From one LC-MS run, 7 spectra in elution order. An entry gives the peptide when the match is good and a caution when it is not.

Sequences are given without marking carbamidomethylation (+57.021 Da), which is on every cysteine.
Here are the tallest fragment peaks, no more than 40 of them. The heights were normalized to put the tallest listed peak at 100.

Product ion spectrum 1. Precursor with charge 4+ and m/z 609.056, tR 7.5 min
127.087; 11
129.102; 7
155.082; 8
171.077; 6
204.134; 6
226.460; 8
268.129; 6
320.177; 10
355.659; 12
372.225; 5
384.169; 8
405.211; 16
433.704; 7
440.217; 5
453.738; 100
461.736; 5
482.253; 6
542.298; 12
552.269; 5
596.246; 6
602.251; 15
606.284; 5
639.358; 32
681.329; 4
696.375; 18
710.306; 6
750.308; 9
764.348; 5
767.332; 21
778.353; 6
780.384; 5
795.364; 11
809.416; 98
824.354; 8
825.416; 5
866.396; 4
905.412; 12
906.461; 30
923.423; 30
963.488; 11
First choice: none found

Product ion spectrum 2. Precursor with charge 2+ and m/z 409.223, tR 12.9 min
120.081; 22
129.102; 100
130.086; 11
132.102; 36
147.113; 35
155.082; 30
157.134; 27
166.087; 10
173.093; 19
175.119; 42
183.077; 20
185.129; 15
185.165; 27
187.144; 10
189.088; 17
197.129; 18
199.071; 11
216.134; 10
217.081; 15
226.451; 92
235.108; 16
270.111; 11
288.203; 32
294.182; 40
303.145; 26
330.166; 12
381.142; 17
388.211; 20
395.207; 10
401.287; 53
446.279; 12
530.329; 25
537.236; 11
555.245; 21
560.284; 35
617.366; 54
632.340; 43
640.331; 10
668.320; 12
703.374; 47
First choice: unassigned

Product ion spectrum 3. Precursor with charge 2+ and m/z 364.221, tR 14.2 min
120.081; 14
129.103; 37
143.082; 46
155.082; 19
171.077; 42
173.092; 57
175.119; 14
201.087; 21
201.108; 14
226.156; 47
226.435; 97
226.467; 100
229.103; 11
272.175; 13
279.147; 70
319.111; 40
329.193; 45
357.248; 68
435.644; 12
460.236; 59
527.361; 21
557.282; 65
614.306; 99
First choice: none found

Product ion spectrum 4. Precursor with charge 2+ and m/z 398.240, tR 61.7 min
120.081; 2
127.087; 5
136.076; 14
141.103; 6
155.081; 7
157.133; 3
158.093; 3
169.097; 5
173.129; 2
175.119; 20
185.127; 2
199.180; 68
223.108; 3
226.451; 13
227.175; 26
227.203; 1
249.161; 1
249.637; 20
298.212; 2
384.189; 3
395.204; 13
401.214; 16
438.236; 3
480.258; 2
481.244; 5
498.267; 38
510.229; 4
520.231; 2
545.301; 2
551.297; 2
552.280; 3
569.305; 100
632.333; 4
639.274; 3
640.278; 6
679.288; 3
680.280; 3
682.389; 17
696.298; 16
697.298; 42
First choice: IIAPPER, moderate, 80%
Assigned peaks:
120.081; 2 ?
127.087; 5 ?
136.076; 14 ?
141.103; 6 internal AP-CO
155.081; 7 ?
157.133; 3 internal IA-CO
158.093; 3 y1-NH3
169.097; 5 internal AP
173.129; 2 ?
175.119; 20 y1
185.127; 2 internal IA
199.180; 68 a2
223.108; 3 ?
226.451; 13 ?
227.175; 26 b2
227.203; 1 ?
249.161; 1 ?
249.637; 20 y4++
298.212; 2 b3
384.189; 3 y3-NH3
395.204; 13 ?
401.214; 16 y3
438.236; 3 ?
480.258; 2 y4-H2O
481.244; 5 y4-NH3
498.267; 38 y4
510.229; 4 ?
520.231; 2 ?
545.301; 2 ?
551.297; 2 y5-H2O
552.280; 3 y5-NH3
569.305; 100 y5
632.333; 4 ?
639.274; 3 ?
640.278; 6 ?
679.288; 3 ?
680.280; 3 ?
682.389; 17 y6
696.298; 16 ?
697.298; 42 ?

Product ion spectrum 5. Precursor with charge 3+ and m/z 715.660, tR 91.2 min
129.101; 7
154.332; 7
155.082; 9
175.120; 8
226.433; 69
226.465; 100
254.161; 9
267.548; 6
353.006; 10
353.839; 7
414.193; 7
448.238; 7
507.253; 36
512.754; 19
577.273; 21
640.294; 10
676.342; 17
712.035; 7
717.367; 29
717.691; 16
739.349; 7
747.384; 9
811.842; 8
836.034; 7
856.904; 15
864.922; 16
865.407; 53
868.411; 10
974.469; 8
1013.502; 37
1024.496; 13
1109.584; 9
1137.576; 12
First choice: unidentified

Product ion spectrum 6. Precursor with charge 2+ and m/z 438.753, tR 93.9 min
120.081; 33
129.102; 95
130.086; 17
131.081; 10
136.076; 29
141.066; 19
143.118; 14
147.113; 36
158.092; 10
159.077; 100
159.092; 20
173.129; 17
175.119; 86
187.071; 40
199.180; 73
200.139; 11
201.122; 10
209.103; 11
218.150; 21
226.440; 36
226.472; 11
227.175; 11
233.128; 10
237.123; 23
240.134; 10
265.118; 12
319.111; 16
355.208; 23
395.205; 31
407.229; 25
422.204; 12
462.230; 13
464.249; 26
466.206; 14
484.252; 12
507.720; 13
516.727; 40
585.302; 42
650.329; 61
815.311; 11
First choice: LIWGPYK, moderate, 70%
Assigned peaks:
120.081; 33 ?
129.102; 95 y1-H2O
130.086; 17 y1-NH3
131.081; 10 ?
136.076; 29 Y immonium
141.066; 19 ?
143.118; 14 ?
147.113; 36 y1
158.092; 10 ?
159.077; 100 ?
159.092; 20 W immonium
173.129; 17 ?
175.119; 86 ?
187.071; 40 ?
199.180; 73 a2
200.139; 11 ?
201.122; 10 ?
209.103; 11 ?
218.150; 21 ?
226.440; 36 ?
226.472; 11 ?
227.175; 11 b2
233.128; 10 ?
237.123; 23 ?
240.134; 10 ?
265.118; 12 ?
319.111; 16 ?
355.208; 23 ?
395.205; 31 ?
407.229; 25 y3
422.204; 12 ?
462.230; 13 ?
464.249; 26 y4
466.206; 14 ?
484.252; 12 ?
507.720; 13 ?
516.727; 40 ?
585.302; 42 ?
650.329; 61 y5
815.311; 11 ?

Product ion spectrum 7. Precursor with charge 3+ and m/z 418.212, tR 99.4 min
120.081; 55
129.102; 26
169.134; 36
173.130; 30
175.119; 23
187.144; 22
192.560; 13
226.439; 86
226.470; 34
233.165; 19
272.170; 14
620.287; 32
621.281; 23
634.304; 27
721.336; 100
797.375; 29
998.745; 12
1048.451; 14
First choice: unassigned

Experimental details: organism=Homo sapiens. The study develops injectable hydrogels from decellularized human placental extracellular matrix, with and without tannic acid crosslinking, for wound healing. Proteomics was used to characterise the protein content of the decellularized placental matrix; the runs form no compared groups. Sample details: material: decellularized placental extracellular matrix. Protein digestion was performed with trypsin. Data acquired on Orbitrap Exploris 480.